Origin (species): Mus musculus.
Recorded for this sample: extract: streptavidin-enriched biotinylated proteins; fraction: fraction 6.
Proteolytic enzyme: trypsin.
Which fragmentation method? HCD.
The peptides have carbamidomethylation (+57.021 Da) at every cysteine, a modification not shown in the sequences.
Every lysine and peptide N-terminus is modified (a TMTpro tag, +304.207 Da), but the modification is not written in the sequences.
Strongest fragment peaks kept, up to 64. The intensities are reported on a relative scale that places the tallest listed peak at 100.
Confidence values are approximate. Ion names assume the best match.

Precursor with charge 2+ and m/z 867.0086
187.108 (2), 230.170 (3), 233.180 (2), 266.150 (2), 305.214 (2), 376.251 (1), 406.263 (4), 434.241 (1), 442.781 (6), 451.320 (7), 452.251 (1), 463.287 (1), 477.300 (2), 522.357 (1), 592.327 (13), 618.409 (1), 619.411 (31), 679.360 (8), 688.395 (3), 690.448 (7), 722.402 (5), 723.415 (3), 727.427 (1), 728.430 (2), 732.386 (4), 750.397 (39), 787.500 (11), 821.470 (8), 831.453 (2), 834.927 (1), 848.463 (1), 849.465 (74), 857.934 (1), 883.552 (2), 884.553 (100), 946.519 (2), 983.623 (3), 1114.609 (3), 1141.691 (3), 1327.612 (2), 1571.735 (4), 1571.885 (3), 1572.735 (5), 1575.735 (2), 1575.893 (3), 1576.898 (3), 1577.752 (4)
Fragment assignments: 884.553 y6, 849.465 b6, 750.397 b5, 619.411 y3, 592.327 b3, 787.500 y5, 679.360 b4, 821.470 a6, 690.448 y4, 451.320 y1, 442.781 y6(2+), 722.402 a5, 406.263 b1, 732.386 b5-H2O, 983.623 y7, 1114.609 b9, 1141.691 y9, 946.519 b7, 266.150 int PPA, 831.453 b6-H2O, 477.300 b2, 305.214 cleaved tag, 522.357 y2, 434.241 int PPAPA
Candidates: {"TADSAVPPAPAK": "very high"}
Modifications: only the fixed ones; Elemental formula: C65[13C]14H131N15[15N]4O23; Share of listed intensity explained: 87%; Bonds covered: 11 of 11; Protein match: Neural cell adhesion molecule 1 (Ncam1, A0A0A6YY91); Location: 1037-1048; Precursor neutral mass: 1732.003 Da; Residues the ladder does not order: none